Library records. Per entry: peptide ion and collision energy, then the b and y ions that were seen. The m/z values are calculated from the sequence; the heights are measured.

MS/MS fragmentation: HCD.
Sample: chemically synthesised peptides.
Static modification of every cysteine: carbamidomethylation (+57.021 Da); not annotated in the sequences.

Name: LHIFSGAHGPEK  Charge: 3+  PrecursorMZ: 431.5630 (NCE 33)
147.113	27	y1
187.108	8	y3^2+
251.150	100	b2
276.155	3	y2
284.148	14	y5^2+
348.177	5	y7^2+
364.234	19	b3
373.208	12	y3
391.693	14	y8^2+
430.230	50	y4
460.741	3	b9^2+
465.227	9	y9^2+
567.289	20	y5
638.326	5	y6
655.356	3	b6
695.347	14	y7
726.393	6	b7
782.379	51	y8
929.448	26	y9
1042.532	2	y10

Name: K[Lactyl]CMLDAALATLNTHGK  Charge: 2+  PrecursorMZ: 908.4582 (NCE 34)
147.113	27	y1
204.134	17	y2
341.193	57	y3
442.241	32	y4
556.284	55	y5
669.368	24	y6
770.416	58	y7
841.453	75	y8
954.537	73	y9
1025.574	64	y10
1096.611	68	y11
1211.638	100	y12
1324.722	59	y13
1455.762	56	y14

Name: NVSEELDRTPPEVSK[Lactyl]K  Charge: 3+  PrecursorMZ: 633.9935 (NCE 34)
147.113	20	y1
214.119	21	b2
301.151	4	b3
347.229	19	y2
380.216	3	y6^2+
428.742	10	y7^2+
434.261	24	y3
533.329	8	y4
557.317	8	y9^2+
662.372	3	y5
671.372	8	y11^2+
735.894	11	y12^2+
759.425	14	y6
800.415	14	y13^2+
843.931	100	y14^2+
856.477	20	y7
893.465	9	y15^2+
957.525	7	y8
1044.496	5	b9
1113.626	3	y9